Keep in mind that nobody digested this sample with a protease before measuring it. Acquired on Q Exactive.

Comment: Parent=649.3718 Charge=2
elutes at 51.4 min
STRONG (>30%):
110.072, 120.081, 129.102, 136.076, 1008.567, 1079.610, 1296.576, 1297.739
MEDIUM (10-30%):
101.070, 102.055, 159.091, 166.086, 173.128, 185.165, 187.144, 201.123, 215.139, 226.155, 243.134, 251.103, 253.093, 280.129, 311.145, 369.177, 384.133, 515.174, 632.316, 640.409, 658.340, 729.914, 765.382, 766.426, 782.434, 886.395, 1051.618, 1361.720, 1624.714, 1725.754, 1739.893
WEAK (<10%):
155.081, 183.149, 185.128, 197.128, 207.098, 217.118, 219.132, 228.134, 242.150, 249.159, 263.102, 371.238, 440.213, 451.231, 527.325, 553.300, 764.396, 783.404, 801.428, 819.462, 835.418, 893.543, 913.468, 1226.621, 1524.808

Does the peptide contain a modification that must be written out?
No, none to report.

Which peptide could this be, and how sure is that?
* LEGKVLPGVDALS (0.99)

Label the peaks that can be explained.
102.055 (E immonium); 201.123 (y2-H2O); 215.139 (a2); 219.132 (y2); 243.134 (b2); 369.177 (int PGVD); 440.213 (int PGVDA); 527.325 (b5); 553.300 (int PGVDAL); 640.409 (b6); 658.340 (y7); 893.543 (b9); 1008.567 (b10); 1051.618 (a11); 1079.610 (b11); 1297.739 (precursor)